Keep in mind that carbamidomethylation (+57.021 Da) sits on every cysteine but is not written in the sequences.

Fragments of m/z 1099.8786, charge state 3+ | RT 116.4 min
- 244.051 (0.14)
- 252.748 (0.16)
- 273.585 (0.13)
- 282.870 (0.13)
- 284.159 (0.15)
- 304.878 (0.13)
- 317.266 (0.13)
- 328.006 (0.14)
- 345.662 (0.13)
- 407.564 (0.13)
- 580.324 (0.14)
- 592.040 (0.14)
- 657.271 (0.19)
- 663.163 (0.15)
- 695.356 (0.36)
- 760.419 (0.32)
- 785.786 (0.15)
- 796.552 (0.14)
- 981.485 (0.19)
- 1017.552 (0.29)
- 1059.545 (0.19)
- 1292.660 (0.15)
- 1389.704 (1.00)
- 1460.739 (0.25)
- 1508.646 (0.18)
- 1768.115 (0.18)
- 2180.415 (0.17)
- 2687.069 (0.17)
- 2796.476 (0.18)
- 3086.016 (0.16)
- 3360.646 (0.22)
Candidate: PSVMNANGPLQSVSPDVGSAPGSMGSLGQSEVLK
How sure: 60%
Alternatives: something unlisted (confidence 40%)
Matched peaks:
- 244.051 (0.14) n/a
- 252.748 (0.16) n/a
- 273.585 (0.13) n/a
- 282.870 (0.13) n/a
- 284.159 (0.15) b3
- 304.878 (0.13) n/a
- 317.266 (0.13) n/a
- 328.006 (0.14) n/a
- 345.662 (0.13) n/a
- 407.564 (0.13) n/a
- 580.324 (0.14) n/a
- 592.040 (0.14) n/a
- 657.271 (0.19) n/a
- 663.163 (0.15) n/a
- 695.356 (0.36) y14(2+)
- 760.419 (0.32) y7
- 785.786 (0.15) n/a
- 796.552 (0.14) n/a
- 981.485 (0.19) b10
- 1017.552 (0.29) y10
- 1059.545 (0.19) n/a
- 1292.660 (0.15) y13
- 1389.704 (1.00) y14
- 1460.739 (0.25) y15
- 1508.646 (0.18) n/a
- 1768.115 (0.18) n/a
- 2180.415 (0.17) n/a
- 2687.069 (0.17) n/a
- 2796.476 (0.18) n/a
- 3086.016 (0.16) n/a
- 3360.646 (0.22) n/a

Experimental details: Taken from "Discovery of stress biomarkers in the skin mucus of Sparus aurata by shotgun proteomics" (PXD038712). Taxon: Sparus aurata. The sample: material: skin mucus; treatment: hypoxia. Proteins were cut into peptides with trypsin. Note that the instrument was Q Exactive.